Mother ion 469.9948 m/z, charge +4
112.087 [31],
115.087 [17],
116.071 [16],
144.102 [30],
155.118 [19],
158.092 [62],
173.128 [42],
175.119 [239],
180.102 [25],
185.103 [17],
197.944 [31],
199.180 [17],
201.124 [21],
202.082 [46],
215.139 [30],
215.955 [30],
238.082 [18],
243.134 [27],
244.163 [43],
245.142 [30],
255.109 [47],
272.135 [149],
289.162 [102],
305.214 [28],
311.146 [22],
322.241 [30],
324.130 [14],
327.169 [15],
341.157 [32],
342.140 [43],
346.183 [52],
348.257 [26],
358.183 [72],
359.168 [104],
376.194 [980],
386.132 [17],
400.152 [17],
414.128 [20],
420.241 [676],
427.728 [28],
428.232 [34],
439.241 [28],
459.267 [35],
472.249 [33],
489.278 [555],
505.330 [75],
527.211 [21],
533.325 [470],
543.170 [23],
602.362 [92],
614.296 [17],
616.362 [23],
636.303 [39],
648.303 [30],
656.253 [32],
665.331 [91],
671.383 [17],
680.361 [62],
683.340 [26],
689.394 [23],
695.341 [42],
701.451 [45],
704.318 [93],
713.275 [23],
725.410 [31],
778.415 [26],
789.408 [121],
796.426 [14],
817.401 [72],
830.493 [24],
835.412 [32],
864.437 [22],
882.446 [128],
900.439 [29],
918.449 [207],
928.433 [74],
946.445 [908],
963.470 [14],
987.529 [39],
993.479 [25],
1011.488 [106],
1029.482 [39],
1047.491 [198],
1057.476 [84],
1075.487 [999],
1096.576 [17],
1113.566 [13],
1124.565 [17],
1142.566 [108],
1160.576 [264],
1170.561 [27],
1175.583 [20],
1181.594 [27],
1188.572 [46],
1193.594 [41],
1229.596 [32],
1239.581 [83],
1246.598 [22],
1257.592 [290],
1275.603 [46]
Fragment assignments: {"175.12": "y(1) +R", "289.16": "y(2) +N", "376.19": "y(3) +S", "489.28": "y(4) +L", "245.14": "y(4)²⁺", "602.36": "y(5) +L", "689.39": "y(6) +S", "420.24": "b(1) +(+304.21)-D", "533.33": "b(2) +I", "680.36": "b(3) +M(+15.99)", "946.45": "b(5) +LE(+23.96)", "1075.49": "b(6) +E", "1188.57": "b(7) +L", "1275.60": "b(8) +S", "158.09": "y(1)-NH3", "272.14": "y(2)-NH3", "358.18": "y(3)-H2O", "359.17": "y(3)-NH3", "472.25": "y(4)-NH3", "671.38": "y(6)-H2O", "616.36": "b(3)-CH4SO", "882.45": "b(5)-CH4SO", "928.43": "b(5)-H2O", "1011.49": "b(6)-CH4SO", "1057.48": "b(6)-H2O", "1170.56": "b(7)-H2O", "1257.59": "b(8)-H2O", "505.33": "a(2)", "918.45": "a(5)", "1047.49": "a(6)", "1160.58": "a(7)", "173.13": "internal LS-CO", "201.12": "internal LS", "202.08": "internal SN", "215.14": "internal EL-CO", "243.13": "internal EL", "414.13": "internal M(+15.99)LE(+23.96)", "527.21": "internal IM(+15.99)LE(+23.96)", "543.17": "internal M(+15.99)LE(+23.96)E", "112.09": "Imm-R-NH3", "305.21": "whole tag"}
Leading candidate: (+304.21)-DIM(+15.99)LEELSLLSNR plus an aluminium ion in place of three protons (+23.958 Da), site not determined, fairly high, 90%
Precursor neutral mass: 1875.950 Da

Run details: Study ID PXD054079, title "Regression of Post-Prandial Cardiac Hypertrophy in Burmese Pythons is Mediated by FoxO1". The sample under study is from Python bivittatus. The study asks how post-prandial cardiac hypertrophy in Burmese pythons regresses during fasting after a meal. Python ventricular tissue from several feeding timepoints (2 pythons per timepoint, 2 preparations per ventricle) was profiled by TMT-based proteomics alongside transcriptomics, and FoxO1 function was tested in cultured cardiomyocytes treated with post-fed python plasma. Recorded for this sample: material: heart ventricle tissue; mixed: pooled feeding timepoints (TMT multiplex). Digest: trypsin. Measured on Q Exactive HF-X. Processing: isotope clusters collapsed and converted to charge 1; other peaks left as measured.